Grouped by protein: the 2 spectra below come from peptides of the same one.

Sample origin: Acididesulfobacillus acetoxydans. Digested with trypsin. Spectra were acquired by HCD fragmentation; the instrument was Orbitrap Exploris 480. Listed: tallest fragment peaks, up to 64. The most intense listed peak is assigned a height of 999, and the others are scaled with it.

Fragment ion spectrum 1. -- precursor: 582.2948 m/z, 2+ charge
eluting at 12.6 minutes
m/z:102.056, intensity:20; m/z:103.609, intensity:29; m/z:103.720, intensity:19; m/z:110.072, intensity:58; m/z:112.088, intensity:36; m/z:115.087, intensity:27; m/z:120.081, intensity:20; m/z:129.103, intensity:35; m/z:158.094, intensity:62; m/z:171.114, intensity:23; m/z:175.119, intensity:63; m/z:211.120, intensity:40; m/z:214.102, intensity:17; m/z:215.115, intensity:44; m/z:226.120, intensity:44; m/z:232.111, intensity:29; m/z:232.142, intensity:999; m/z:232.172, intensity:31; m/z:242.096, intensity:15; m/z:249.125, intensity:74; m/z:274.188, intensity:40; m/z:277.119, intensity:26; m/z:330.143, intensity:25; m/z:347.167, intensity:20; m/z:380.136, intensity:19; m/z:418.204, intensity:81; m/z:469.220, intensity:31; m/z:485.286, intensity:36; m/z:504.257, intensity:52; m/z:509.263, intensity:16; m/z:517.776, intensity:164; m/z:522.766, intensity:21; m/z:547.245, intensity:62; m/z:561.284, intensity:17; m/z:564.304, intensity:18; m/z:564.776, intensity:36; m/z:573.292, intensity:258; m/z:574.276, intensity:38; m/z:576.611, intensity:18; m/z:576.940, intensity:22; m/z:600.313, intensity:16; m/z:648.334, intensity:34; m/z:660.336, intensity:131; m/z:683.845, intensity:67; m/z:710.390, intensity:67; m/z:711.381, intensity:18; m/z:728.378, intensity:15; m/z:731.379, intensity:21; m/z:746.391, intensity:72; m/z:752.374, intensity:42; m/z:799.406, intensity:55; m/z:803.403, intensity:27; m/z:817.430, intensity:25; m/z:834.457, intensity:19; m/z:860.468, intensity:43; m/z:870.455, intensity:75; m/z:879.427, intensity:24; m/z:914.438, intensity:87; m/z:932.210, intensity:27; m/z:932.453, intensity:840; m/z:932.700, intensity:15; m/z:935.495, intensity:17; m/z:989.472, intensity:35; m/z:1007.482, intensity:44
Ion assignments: y1 +R 175.119; y2 +G 232.142; y3 +D 347.167; y4 +A 418.204; y5 +E 547.245; y6 +L 660.336; y9++ +FAR 517.776; b2 +EF 277.119; b4 +AR 504.257; b6 +LE 746.391; b7 +A 817.430; b8 +D 932.453; b9 +G 989.472; y1-NH3 158.094; y2-NH3 215.115; y8-NH3 870.455; y9-NH3++ 509.263; b3-H2O 330.143; b5-NH3 600.313; b6-H2O 728.378; b7-H2O 799.406; b8-H2O 914.438; a1 102.056; a2 249.125; prec-H2O++ 573.292; imm R-NH3 112.088; imm F 120.081
Interpretation: EFARLEADGR (prob. 0.99)

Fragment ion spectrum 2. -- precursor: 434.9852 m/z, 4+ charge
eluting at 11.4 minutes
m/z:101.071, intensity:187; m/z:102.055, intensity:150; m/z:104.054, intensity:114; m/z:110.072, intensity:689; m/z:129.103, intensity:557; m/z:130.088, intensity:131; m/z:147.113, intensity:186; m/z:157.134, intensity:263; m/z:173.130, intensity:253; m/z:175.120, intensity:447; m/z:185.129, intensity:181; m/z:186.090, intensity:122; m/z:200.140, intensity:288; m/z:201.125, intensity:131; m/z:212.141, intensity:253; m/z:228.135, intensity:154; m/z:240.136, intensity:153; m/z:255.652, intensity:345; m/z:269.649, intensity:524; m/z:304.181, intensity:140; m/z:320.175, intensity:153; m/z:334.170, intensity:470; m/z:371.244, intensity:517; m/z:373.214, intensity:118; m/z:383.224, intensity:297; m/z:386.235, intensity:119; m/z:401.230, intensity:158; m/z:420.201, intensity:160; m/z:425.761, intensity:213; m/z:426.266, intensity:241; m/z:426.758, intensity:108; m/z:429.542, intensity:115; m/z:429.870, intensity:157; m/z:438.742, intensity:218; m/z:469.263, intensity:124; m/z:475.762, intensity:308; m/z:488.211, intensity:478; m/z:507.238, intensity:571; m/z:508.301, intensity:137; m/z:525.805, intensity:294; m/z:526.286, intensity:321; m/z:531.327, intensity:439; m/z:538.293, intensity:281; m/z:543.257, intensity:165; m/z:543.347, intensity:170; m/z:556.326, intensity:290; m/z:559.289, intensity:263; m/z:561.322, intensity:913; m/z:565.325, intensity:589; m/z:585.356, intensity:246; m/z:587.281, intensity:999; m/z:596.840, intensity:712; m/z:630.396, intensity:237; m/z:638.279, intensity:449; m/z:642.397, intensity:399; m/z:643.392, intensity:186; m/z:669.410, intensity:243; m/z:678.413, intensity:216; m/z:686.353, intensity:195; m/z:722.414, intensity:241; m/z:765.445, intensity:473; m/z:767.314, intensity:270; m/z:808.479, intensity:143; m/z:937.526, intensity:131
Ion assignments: y1 +R 175.120; y3 +PV 371.244; y4 +H 508.301; y5 +G 565.325; y6 +L 678.413; y7 +S 765.445; y7++ 383.224; y9++ +GQ 475.762; y10++ +T 526.286; b4 488.211; b5 +V 587.281; b6 +V 686.353; y8-NH3++ 438.742; a5 559.289; imm Q 101.071; imm H 110.072
Interpretation: DRDTVVTGQSLGHPVR (prob. 0.99)
Likely also present: RFPHEMSGGMR/3 at m/z 435.54, with b2 304.181; b3 401.230; y5 507.238; b4 538.293; y6 638.279

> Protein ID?
Probable nitronate monooxygenase (DEACI_0862, A0A8S0W9N1).

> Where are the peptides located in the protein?
DRDTVVTGQSLGHPVR (224-239), EFARLEADGR (248-257).

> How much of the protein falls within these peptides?
Sequence coverage: 26/323 residues, 8%.